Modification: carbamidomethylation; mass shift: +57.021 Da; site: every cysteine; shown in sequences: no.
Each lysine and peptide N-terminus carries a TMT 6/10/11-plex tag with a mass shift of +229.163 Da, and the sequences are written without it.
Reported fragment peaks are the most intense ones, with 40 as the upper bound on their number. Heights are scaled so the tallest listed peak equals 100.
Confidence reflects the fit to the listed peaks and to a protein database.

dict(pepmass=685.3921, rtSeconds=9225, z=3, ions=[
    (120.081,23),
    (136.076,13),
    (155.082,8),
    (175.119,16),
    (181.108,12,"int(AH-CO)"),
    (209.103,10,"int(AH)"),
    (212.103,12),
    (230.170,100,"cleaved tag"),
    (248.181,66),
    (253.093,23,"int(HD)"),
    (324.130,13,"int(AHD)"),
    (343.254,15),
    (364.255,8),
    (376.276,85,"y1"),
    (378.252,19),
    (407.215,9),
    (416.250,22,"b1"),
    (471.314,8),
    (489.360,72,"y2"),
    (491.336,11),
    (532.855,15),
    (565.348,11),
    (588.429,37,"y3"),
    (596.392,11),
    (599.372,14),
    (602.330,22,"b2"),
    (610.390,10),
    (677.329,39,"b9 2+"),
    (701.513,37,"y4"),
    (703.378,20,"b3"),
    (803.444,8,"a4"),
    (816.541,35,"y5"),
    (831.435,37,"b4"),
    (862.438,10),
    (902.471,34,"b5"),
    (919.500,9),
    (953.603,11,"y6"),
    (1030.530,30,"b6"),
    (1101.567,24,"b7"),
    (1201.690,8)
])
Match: WWTQAQAHDLVIK (firm)
Modifications: only the fixed ones | Formula: C91[13C]8H150N22[15N]2O23 | Monoisotopic mass: 2053.1515 Da | Matched intensity: 69% | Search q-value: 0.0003 | Protein's organism: Homo sapiens

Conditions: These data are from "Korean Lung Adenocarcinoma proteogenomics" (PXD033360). Sample origin: Homo sapiens. Conditions of this sample: material: lung tissue; clinical group: never-smoker lung adenocarcinoma without EGFR or ALK alteration; extract: tryptic peptides, high-pH reversed-phase fraction, global proteome; fraction: 20. Digestion of the proteins employed trypsin. Recorded with HCD fragmentation (instrument: Q Exactive).